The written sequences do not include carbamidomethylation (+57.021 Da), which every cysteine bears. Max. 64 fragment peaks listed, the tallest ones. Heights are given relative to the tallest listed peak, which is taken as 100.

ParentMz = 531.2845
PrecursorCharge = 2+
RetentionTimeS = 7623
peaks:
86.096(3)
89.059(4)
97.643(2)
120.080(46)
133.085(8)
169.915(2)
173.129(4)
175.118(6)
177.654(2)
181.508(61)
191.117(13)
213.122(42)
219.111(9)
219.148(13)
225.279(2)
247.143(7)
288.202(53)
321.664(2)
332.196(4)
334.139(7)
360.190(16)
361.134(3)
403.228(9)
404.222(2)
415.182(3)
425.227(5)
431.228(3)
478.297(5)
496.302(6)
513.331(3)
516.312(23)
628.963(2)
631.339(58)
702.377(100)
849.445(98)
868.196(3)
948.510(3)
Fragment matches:
175.118: y1 +R
288.202: y2 +L
403.228: y3 +D
516.312: y4 +L
631.339: y5 +D
702.377: y6 +A
849.445: y7 +F
425.227: y7(2+)
948.510: y8 +V
213.122: b2 +(+42.01)-AV
360.190: b3 +F
431.228: b4 +A
332.196: a3
191.117: int FA-CO
219.111: int FA
219.148: int VF-CO
247.143: int VF
334.139: int FAD
415.182: int ADLD
86.096: immonium L/I
120.080: immonium F
Candidate: (+42.01)-AVFADLDLR
Chance of being right: 99%
PTMs: acetylation on the N-terminus | Elemental formula: C48H76N12O15 | Monoisotopic mass: 1060.5553 Da | Precursor error: -0.8 ppm | Bonds covered: 8 of 8 | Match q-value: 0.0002 | Protein match: Ribonuclease P protein subunit p30 (RPP30, P78346) | Organism: Homo sapiens | Observed mass: 1060.554 Da | Order not shown by the fragments: none

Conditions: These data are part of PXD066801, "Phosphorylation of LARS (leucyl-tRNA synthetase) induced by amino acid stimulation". The origin of the sample is Homo sapiens. Recorded for this sample: strain: HEK293T; material: cells; genotype: overexpression of FLAG-tagged LARS; extract: anti-FLAG affinity purification, in-gel digest of LARS band. The proteins were cleaved with trypsin. The instrument used was Orbitrap Eclipse.